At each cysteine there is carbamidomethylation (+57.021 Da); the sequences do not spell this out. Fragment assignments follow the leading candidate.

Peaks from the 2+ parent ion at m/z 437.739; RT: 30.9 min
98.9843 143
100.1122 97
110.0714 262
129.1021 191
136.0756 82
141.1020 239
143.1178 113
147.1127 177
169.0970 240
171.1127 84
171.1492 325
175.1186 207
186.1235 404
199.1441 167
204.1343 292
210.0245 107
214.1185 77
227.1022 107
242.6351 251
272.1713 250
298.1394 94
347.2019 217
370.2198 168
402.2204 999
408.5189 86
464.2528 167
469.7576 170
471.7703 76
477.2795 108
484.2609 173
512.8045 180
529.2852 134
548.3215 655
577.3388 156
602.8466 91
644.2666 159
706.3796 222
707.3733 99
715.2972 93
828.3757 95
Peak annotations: y1-H2O+ at 129.1021; a2+ at 141.1020; y1+ at 147.1127; b2+ at 169.0970; b3+ at 298.1394; y7-CH4SO++ at 370.2198; y7++ at 402.2204; y4+ at 464.2528; y5+ at 577.3388; y6+ at 706.3796
Shortlist:
* APELGLM[Oxidation]K, high
Modifications: oxidation on M7
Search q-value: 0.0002
From protein: Glucose-1-phosphate adenylyltransferase (glgC, P52415)
Protein positions: 168-175
Organism: Synechocystis sp.
Measured neutral mass: 873.463 Da

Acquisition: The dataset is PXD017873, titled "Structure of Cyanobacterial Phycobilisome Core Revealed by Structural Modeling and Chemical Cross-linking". Material from Synechocystis sp. PCC 6803 substr. GT-S was analysed. The enzyme used for digestion was trypsin. MS used: Q Exactive HF.